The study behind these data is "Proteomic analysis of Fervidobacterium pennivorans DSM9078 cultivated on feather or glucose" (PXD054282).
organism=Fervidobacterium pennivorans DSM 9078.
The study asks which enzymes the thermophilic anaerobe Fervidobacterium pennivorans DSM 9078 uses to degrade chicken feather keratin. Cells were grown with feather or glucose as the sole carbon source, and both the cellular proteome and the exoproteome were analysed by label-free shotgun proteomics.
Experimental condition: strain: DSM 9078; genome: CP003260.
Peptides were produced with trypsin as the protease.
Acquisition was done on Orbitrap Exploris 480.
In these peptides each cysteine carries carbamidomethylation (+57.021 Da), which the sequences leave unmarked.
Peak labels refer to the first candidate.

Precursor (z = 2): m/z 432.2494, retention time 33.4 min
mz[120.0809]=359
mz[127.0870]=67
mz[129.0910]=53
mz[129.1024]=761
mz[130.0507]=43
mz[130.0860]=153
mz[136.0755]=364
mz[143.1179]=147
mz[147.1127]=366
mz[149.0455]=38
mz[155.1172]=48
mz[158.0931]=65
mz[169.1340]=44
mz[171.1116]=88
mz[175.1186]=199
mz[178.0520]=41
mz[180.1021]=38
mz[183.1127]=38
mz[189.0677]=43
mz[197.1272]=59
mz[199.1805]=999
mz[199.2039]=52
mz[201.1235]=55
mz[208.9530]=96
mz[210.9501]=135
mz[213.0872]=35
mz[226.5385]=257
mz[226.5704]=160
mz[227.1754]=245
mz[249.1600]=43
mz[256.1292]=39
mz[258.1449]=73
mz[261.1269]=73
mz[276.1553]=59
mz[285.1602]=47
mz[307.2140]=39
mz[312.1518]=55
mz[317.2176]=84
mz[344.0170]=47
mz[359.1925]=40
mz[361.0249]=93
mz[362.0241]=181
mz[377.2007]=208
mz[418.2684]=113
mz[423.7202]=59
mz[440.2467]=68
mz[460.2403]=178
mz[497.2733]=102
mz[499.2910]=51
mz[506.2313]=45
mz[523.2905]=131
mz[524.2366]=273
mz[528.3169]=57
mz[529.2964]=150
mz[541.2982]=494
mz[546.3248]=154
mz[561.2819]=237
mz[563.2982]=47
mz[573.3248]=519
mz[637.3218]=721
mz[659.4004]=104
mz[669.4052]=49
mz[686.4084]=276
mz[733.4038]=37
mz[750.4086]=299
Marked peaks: 147.1127 = y(1) +K; 276.1553 = y(2) +E; 377.2007 = y(3) +T; 524.2366 = y(4) +M(ox); 637.3218 = y(5) +I; 750.4086 = y(6) +L; 227.1754 = b(2) +LL; 129.1024 = y(1)-H2O; 130.0860 = y(1)-NH3; 258.1449 = y(2)-H2O; 359.1925 = y(3)-H2O; 460.2403 = y(4)-CH4SO; 506.2313 = y(4)-H2O; 573.3248 = y(5)-CH4SO; 686.4084 = y(6)-CH4SO; 199.1805 = a(2)
Sequence: LLIM(ox)TEK
How sure: secure, 99%
Monoisotopic mass: 862.4834 Da
Mass error: +1.0 ppm
Share of listed intensity explained: 51%
Cleavages seen: 6 of 6
From protein: AICAR transformylase/IMP cyclohydrolase PurH (Ferpe_1480, H9UDF6)
Residues: 394-400
Species: Fervidobacterium pennivorans
Order not shown by the fragments: none
Further peaks fit a co-eluting peptide: KPVDTPLQTGLK [z=3] - 317.2176 = y(3); 418.2684 = y(4); 440.2467 = b(4); 541.2982 = b(5); 546.3248 = y(5)